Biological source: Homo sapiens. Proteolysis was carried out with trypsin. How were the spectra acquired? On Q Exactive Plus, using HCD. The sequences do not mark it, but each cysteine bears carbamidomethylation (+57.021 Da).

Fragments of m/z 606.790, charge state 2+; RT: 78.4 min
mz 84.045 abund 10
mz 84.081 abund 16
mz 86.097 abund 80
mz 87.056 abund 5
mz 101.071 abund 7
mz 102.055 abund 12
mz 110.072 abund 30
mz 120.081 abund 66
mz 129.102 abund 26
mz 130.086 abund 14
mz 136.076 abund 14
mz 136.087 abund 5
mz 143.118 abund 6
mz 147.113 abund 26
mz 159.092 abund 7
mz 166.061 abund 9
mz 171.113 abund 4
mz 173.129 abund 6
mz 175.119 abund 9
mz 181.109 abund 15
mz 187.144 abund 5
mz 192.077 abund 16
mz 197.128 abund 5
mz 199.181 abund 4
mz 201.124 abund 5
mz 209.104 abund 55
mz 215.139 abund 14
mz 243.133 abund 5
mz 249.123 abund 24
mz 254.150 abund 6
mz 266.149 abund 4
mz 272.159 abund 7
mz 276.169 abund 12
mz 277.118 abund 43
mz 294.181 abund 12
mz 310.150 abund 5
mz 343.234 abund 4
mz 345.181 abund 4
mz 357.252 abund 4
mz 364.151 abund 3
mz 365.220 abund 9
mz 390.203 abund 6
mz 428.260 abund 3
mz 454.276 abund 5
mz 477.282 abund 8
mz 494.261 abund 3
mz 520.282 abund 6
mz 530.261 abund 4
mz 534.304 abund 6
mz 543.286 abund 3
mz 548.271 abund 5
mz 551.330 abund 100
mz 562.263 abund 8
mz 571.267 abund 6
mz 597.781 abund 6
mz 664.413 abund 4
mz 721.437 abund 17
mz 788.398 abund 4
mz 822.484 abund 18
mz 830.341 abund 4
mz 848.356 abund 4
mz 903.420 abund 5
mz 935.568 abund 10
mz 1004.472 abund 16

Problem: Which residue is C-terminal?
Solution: Lysine [K].

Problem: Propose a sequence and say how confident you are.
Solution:
1. AHTDFFEAFK [confident]

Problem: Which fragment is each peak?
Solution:
84.045	imm E-H2O
84.081	imm K-NH3
102.055	imm E
110.072	imm H
120.081	imm F
129.102	y1-H2O
130.086	y1-NH3
147.113	y1
181.109	a2
209.104	b2
276.169	y2-H2O
294.181	y2
310.150	b3
364.151	int(TDF)
365.220	y3
494.261	y4
562.263	y9-H2O++
571.267	y9++
597.781	parent-H2O++
788.398	y6
830.341	b7-H2O
848.356	b7
903.420	y7
1004.472	y8

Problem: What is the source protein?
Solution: COP9 signalosome complex subunit 2 (COPS2, P61201), residues 254 to 263.